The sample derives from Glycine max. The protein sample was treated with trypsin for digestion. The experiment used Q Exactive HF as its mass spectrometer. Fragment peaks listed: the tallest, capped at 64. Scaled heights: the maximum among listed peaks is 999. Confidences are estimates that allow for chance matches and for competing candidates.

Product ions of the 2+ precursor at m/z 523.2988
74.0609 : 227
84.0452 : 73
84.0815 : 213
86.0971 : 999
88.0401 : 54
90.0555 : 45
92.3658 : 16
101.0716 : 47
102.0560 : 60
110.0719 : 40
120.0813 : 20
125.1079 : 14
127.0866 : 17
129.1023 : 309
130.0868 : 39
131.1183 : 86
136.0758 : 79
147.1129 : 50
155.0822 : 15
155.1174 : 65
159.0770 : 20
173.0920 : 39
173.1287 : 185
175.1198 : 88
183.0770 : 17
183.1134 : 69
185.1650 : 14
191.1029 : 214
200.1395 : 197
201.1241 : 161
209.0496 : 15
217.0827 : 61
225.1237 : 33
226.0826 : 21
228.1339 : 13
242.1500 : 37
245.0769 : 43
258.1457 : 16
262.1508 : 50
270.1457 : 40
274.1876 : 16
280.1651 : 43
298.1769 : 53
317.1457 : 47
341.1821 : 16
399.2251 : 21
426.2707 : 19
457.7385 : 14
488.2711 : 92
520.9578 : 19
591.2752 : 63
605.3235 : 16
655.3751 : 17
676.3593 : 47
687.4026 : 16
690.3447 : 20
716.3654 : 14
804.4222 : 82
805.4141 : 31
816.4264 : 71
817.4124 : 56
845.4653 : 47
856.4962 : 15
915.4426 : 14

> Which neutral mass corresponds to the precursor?
By the relation M = (m/z − 1.00728) × 2, M is 1044.583 Da.

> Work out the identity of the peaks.
74.0609 -> T immonium, 84.0815 -> K-17 immonium, 86.0971 -> L/I immonium, 90.0555 -> y1, 159.0770 -> int SA, 173.0920 -> y2-18, 173.1287 -> a2, 183.1134 -> b2-18, 191.1029 -> y2, 200.1395 -> int AK, 201.1241 -> b2, 270.1457 -> b3-18, 280.1651 -> int PTV-18, 298.1769 -> int PTV, 317.1457 -> int SSAA, 341.1821 -> b4-18, 399.2251 -> int PTVT, 426.2707 -> int KPTV, 488.2711 -> y5, 655.3751 -> b7, 687.4026 -> y7, 845.4653 -> y9

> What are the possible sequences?
LSSAAKPTVTA (99%)

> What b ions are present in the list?
b2 and b7.

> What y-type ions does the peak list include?
y1, y2, y5, y7 and y9.

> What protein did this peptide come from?
40S ribosomal protein S6 (LOC100786559, C6T4P7), residues 239 to 249.

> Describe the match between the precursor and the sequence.
With a calculated m/z of 523.2980, the error comes to +1.5 ppm.